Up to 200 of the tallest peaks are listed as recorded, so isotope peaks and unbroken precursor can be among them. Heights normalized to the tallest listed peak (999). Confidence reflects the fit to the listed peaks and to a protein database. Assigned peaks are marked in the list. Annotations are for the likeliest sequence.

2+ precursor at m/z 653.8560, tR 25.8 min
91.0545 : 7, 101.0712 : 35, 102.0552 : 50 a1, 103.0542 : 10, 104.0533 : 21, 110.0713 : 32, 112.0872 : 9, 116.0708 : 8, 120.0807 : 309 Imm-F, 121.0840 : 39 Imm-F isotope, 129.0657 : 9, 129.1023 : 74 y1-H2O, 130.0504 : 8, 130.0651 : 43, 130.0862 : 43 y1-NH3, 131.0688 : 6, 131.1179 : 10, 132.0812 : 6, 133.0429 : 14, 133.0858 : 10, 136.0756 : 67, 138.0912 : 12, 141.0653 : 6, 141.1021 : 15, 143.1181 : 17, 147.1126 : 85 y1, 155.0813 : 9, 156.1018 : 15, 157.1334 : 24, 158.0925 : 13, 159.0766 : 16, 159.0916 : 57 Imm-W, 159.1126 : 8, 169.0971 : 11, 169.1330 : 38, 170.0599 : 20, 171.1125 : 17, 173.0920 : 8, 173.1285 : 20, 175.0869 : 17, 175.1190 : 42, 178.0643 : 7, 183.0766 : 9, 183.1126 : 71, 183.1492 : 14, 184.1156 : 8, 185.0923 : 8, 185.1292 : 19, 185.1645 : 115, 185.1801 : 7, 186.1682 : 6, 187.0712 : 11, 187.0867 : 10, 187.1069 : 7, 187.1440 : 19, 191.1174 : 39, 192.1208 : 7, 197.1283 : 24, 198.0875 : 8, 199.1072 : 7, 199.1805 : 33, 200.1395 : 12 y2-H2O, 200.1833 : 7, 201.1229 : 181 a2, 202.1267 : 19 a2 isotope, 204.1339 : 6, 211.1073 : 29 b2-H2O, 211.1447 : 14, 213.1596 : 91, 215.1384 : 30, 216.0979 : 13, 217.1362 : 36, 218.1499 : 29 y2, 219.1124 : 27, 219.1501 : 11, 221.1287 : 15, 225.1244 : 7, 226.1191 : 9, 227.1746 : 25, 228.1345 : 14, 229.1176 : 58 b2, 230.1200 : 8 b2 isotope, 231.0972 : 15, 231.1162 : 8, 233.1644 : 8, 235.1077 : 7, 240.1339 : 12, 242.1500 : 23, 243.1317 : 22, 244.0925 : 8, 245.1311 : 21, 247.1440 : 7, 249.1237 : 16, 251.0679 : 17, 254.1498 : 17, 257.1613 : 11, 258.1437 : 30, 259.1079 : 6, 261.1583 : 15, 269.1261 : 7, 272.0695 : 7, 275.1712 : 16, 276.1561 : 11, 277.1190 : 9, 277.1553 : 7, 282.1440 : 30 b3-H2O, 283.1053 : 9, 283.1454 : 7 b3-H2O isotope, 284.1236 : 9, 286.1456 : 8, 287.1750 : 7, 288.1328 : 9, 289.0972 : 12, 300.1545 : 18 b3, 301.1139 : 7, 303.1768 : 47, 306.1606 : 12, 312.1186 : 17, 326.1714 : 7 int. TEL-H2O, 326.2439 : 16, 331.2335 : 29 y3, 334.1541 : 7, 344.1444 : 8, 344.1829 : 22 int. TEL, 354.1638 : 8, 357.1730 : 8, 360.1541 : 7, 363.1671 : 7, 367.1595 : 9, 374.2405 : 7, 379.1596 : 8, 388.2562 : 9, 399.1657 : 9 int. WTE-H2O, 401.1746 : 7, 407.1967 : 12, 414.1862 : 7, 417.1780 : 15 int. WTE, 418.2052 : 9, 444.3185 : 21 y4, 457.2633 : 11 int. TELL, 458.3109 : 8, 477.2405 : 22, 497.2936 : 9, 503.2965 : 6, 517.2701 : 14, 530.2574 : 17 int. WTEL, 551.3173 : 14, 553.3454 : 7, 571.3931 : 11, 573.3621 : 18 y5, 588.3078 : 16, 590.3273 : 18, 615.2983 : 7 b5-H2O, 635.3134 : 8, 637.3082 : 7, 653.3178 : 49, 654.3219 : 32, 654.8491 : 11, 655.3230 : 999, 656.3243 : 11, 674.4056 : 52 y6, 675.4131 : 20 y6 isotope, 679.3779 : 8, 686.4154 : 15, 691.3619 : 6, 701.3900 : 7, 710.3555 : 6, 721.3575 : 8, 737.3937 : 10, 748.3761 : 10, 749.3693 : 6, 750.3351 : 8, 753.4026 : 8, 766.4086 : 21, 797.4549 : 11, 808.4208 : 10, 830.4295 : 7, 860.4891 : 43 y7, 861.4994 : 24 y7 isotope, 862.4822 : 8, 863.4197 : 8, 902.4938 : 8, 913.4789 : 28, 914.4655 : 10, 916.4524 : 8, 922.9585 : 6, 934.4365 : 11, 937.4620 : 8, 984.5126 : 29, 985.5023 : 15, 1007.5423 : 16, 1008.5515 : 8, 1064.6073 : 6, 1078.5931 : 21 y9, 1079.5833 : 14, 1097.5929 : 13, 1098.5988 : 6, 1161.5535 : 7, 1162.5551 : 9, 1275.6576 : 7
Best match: EVAFWTELLAK
Certainty: firm
Mods: none; Molecular formula: C63H95N13O17; Calculated monoisotopic mass: 1305.6969 Da; Precursor mass error: +0.4 ppm; Share of listed intensity explained: 28%; Bond coverage: 9 of 10; Measured neutral mass: 1305.697 Da

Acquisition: The analysed material came from Mus musculus. Sample details: strain: C57BL/6; material: liver; health: healthy adult male; extract: tryptic and Lys-C peptides. Digest: trypsin. Measured on Q Exactive.